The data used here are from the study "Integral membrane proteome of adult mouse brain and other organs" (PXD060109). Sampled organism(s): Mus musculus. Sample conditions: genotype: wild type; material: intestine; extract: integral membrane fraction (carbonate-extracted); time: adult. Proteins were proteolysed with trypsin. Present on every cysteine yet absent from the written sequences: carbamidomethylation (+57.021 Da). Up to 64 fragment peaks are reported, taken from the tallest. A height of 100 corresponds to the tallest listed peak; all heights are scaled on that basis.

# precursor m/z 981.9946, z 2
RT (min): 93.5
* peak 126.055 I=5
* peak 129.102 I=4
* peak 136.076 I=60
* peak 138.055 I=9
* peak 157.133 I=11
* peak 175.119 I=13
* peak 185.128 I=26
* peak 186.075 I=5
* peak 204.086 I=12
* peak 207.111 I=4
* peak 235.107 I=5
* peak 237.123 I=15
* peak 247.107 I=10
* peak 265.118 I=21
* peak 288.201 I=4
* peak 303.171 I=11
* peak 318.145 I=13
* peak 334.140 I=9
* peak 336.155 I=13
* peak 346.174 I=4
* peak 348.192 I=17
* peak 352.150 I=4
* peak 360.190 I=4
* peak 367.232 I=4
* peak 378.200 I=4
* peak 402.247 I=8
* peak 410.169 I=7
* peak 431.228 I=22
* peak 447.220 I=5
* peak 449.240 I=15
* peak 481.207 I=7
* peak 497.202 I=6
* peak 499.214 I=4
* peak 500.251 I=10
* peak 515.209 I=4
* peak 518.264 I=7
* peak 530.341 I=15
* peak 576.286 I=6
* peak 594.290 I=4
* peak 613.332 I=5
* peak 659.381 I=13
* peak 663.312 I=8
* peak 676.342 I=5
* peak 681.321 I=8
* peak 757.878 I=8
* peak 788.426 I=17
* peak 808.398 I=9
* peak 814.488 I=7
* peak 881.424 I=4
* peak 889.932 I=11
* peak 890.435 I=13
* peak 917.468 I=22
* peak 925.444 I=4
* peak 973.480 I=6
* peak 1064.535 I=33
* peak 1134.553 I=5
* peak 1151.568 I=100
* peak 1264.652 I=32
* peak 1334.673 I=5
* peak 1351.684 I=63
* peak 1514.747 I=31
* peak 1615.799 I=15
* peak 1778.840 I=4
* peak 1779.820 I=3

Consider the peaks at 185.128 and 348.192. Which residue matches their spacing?
Gap 163.064: tyrosine (Y), residue mass 163.063.

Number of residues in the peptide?
Number of residues: 16.

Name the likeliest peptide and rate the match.
IAYTYSISFEEEKNIR
Estimated probability: 99%

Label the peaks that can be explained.
immonium Y	136.08
a2	157.13
y1	175.12
b2	185.13
AY-CO internal	207.11
AY internal	235.11
YT-CO internal	237.12
YT-H2O internal	247.11
YT internal	265.12
y2	288.20
AYT-H2O internal	318.15
TYS-H2O internal	334.14
AYT internal	336.16
b3	348.19
TYS internal	352.15
y3	402.25
b4-H2O	431.23
b4	449.24
y4	530.34
y9++	576.29
b5-H2O	594.29
y5	659.38
y11++	676.34
b6-H2O	681.32
y12++	757.88
y6	788.43
y13++	808.40
y14++	889.93
y14++ isotope	890.44
y7	917.47
y15++	925.44
p-NH3++	973.48
y8	1064.54
y9-NH3	1134.55
y9	1151.57
y10	1264.65
y11	1351.68
y12	1514.75
y13	1615.80